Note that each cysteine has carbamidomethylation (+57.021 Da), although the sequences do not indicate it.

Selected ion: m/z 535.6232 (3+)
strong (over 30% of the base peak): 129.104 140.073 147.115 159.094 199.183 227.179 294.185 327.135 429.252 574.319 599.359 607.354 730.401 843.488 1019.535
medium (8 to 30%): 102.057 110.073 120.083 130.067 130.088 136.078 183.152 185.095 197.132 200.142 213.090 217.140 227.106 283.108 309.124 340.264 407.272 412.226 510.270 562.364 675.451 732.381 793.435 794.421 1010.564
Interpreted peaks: 102.057 a1 | 120.083 imm. F | 129.104 y1-H2O | 130.088 y1-NH3 | 147.115 y1 | 159.094 imm. W | 213.090 b2-H2O | 294.185 y2 | 327.135 b3-H2O | 407.272 y3 | 510.270 y8 2+ | 574.319 y9 2+ | 607.354 y5 | 793.435 y6 | 794.421 b7-H2O | 1019.535 y8
ID: ETNLKPEWAELFK, 99%
PTMs: none | Precursor error: +14.4 ppm | Share of listed intensity explained: 47% | Bond coverage: 7 of 12 | Observed mass: 1603.848 Da

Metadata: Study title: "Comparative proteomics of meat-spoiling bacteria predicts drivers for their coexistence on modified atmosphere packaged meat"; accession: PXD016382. Conditions of this sample: material: bacterial cells; medium: meat simulation medium; time: exponential growth phase. Protease used: trypsin. Acquisition details: instrument Q Exactive HF-X, fragmentation HCD.